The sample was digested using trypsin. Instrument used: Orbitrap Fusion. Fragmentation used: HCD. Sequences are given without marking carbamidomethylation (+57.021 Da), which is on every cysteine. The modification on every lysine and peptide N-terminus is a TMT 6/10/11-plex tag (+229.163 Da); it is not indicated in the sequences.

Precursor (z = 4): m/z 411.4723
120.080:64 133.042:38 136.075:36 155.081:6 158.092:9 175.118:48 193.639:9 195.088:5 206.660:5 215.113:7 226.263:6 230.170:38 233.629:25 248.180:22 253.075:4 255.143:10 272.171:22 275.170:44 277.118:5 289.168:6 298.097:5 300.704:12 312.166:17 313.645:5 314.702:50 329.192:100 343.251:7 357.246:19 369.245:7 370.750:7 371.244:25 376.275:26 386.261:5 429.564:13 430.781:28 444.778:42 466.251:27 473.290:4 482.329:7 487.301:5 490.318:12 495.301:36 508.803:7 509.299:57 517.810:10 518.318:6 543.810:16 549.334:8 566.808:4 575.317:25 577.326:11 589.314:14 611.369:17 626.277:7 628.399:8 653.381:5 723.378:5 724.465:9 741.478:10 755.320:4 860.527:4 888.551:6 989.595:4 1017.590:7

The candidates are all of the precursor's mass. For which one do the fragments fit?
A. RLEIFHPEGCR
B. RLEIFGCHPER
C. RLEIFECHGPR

RLEIFECHGPR (C).

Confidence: confident
Peak annotations: 175.118 = y1, 272.171 = y2, 329.192 = y3, 466.251 = y4, 233.629 = y4^2, 626.277 = y5, 313.645 = y5^2, 755.320 = y6, 193.639 = b1^2, 628.399 = b3, 314.702 = b3^2, 741.478 = b4, 371.244 = b4^2, 888.551 = b5, 444.778 = b5^2, 1017.590 = b6, 509.299 = b6^2, 589.314 = b7^2, 158.092 = y1-NH3, 255.143 = y2-NH3, 312.166 = y3-NH3, 482.329 = b2-NH3, 611.369 = b3-NH3, 989.595 = a6, 155.081 = int(GP), 195.088 = int(HG), 277.118 = int(FE), 298.097 = int(CH), 120.080 = immonium F, 133.042 = immonium C(cam), 230.170 = intact tag